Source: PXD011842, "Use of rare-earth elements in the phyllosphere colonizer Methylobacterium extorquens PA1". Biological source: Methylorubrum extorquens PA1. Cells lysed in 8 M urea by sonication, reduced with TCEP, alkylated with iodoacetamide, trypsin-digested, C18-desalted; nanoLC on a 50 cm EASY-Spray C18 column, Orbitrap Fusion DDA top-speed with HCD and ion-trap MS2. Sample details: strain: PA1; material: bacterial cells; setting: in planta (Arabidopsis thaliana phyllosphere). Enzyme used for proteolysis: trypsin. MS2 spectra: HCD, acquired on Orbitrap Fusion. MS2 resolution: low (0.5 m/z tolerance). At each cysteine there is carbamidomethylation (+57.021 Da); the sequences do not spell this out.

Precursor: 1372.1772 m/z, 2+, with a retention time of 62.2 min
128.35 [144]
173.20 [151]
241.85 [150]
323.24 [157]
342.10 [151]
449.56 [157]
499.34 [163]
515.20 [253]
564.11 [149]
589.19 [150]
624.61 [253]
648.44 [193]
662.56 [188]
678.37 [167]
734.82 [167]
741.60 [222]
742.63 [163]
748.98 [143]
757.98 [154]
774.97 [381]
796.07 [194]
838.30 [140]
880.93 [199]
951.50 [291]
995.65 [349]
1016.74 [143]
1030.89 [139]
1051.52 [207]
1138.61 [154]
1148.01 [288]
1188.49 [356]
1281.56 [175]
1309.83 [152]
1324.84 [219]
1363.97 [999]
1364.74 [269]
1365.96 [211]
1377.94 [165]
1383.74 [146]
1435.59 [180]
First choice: MM(+15.99)GPDWASPNTFRIGASALHAELVR
ID confidence: 35%
Could also be: n/a
Precursor neutral mass: 2742.340 Da
Fragment assignments: 995.65 [y9]; 499.34 [y4-NH3]